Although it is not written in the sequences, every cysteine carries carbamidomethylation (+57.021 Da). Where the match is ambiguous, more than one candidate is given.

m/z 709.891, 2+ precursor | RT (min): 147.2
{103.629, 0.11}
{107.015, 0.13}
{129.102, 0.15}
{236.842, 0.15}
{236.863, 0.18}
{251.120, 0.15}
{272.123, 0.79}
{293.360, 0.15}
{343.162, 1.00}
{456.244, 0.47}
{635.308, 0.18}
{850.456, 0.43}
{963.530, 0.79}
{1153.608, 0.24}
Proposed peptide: [Carbamyl]-IDAIISSLSITDK
Estimated probability: 0.40
Neutral mass: 1417.767 Da
Matched peaks: 343.162 is b(3), 272.123 is b(2), 963.530 is y(9), 456.244 is b(4), 850.456 is y(8), 129.102 is a(1)

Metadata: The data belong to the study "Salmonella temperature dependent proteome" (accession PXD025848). Species: Salmonella enterica subsp. enterica serovar Typhimurium str. 14028S. Recorded for this sample: strain: 14028s (NCTC 12023); genotype: wild type; material: whole cell lysate; treatment: growth temperature 20 °C; medium: LB medium. Digestion of the proteins employed trypsin. Note that the instrument was Q Exactive.